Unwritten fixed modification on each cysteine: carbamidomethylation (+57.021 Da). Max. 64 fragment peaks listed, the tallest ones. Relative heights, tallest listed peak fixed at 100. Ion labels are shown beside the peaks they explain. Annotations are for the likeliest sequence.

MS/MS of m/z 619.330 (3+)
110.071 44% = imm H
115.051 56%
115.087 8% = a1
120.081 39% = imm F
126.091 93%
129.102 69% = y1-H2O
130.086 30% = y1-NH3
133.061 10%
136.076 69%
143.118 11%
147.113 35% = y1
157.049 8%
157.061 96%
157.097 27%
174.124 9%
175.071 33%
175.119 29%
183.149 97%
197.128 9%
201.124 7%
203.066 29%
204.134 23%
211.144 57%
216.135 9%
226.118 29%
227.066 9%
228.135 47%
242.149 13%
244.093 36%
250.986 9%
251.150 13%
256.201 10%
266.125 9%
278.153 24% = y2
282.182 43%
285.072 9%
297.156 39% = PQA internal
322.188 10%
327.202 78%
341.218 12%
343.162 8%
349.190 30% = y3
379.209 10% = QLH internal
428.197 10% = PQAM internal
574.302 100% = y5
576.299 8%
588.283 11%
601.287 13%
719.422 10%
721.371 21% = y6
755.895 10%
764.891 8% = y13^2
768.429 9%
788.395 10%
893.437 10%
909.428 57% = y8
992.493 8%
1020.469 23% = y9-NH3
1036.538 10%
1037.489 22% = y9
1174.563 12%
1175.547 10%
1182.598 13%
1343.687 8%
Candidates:
1. [+43.0058]-VGKLQLHQGMFPQAMK: probable
PTMs: carbamylation on the N-terminus
Chemical formula: C82H134N24O21S2
Explained intensity: 33%
Protein: Histone-lysine N-methyltransferase SMYD3 (SMYD3, Q9H7B4)
Species: Homo sapiens
Stretches of unproven order: V1-K3, L4-H7, G9-M10, P12-Q13

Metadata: Taxon: Homo sapiens. Digestion protease: trypsin. Frag. method: HCD.